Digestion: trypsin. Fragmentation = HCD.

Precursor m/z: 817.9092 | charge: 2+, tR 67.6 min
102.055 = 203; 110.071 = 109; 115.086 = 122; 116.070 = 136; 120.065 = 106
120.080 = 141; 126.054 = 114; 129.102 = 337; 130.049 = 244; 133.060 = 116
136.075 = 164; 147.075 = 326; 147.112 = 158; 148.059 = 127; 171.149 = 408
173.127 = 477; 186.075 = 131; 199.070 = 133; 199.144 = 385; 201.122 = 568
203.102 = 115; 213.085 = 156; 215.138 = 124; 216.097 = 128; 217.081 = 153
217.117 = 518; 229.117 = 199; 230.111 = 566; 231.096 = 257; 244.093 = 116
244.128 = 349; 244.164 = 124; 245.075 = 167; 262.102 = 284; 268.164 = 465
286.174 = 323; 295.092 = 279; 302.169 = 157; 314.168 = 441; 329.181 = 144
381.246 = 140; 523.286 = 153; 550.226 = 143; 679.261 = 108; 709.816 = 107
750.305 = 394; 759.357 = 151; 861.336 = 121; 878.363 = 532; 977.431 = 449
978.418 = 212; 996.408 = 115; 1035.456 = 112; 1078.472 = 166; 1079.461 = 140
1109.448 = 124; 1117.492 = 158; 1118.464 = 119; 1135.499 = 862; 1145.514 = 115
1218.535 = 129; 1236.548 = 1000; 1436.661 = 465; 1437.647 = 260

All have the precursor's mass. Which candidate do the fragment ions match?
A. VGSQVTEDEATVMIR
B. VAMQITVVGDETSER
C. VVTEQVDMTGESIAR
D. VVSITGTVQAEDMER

Result: D, VVSITGTVQAEDMER. For the b and y ions, the match counts are 2 for A, 0 for B, 2 for C and 10 for D.

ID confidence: 99%
Labelled peaks: 102.055: immonium E, 171.149: a2, 173.127: int(SI-CO), 199.144: b2, 201.122: int(SI), 215.138: int(IT), 217.081: int(ED-CO), 245.075: int(ED), 268.164: b3-H2O, 286.174: b3, 302.169: int(SIT), 329.181: int(TVQ), 381.246: b4-H2O, 550.226: y4, 750.305: y6, 759.357: y14-H2O^2, 861.336: y7-NH3, 878.363: y7, 977.431: y8, 1078.472: y9, 1117.492: y10-H2O, 1118.464: y10-NH3, 1135.499: y10, 1218.535: y11-H2O, 1236.548: y11, 1436.661: y13